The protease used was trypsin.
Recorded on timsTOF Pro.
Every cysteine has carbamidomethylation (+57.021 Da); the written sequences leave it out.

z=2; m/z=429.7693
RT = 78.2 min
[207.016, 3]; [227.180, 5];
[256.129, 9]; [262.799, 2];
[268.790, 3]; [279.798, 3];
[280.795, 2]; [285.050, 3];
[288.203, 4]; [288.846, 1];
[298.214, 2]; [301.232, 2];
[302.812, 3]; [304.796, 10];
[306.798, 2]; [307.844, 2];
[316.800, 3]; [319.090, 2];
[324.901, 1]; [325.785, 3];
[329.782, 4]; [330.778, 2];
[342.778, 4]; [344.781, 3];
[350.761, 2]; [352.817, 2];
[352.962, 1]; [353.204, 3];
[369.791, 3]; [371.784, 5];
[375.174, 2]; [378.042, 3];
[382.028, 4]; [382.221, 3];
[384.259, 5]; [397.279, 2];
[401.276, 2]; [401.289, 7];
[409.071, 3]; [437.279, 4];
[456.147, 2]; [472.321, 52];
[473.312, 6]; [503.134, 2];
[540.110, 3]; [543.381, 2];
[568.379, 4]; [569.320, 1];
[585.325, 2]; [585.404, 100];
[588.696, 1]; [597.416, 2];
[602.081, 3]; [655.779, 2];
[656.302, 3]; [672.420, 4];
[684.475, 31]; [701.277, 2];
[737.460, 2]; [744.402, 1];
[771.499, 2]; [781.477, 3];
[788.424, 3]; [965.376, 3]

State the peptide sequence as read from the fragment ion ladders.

For the precursor at m/z 429.7693 in charge state 2+, the neutral mass is 857.524 Da.

From the C-terminus, the y series, with water plus one proton (19.018) as its origin:
y2 288.203: +269.185 = a gap, perhaps L/I + R
y3 401.289: +113.086 = L/I
y4 472.321: +71.032 = A
y5 585.404: +113.083 = L/I
y6 684.475: +99.071 = V
y7 771.499: +87.024 = S
Last y ion to MH+: 87.03 = S

Reading, N- to C-terminus: SSVLAL[269.185 Da] (unresolved stretches are given as masses). Leu and Ile weigh the same, so both are written L.

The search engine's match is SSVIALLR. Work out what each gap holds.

LR accounts for the 269.185 gap (calc. 269.185).
Total: 857.533 Da calculated, 857.524 Da from the precursor.

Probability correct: 99%
Peak identities: b3-H2O = 256.129; y2 = 288.203; int. IAL = 298.214; y3-NH3 = 384.259; int. VIAL = 397.279; y3 = 401.289; y4 = 472.321; y5-NH3 = 568.379; y5 = 585.404; y6 = 684.475; y7 = 771.499